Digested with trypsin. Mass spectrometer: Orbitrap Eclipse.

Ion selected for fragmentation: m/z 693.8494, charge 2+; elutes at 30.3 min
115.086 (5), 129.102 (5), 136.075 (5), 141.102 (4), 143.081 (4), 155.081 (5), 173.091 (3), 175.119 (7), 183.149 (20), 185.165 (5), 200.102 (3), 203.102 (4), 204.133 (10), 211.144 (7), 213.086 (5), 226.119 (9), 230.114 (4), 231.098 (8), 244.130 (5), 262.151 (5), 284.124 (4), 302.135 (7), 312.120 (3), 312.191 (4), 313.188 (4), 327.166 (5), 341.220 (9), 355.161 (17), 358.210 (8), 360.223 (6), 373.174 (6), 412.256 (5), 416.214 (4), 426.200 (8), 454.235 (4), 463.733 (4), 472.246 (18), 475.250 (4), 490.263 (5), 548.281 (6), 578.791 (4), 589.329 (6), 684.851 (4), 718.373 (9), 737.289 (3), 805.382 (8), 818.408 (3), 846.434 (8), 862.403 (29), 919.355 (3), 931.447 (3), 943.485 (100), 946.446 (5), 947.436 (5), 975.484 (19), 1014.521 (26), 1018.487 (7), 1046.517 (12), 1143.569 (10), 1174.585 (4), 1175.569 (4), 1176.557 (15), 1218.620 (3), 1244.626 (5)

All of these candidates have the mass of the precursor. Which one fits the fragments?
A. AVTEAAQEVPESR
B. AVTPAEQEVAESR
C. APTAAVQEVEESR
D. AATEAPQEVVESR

Answer: D, AATEAPQEVVESR.

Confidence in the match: almost certain
Fragment matches:
mz,ion
115.086,a2
143.081,b2
155.081,int(AT-H2O)
173.091,int(AT)
175.119,y1
203.102,int(TE-CO)
213.086,int(TE-H2O)
226.119,b3-H2O
231.098,int(TE)
244.130,b3
262.151,y2
284.124,int(ATE-H2O)
302.135,int(ATE)
355.161,b4-H2O
373.174,b4
426.200,b5-H2O
463.733,y8-NH3++
472.246,y8++
490.263,y4
589.329,y5
718.373,y6
846.434,y7
943.485,y8
1014.521,y9
1143.569,y10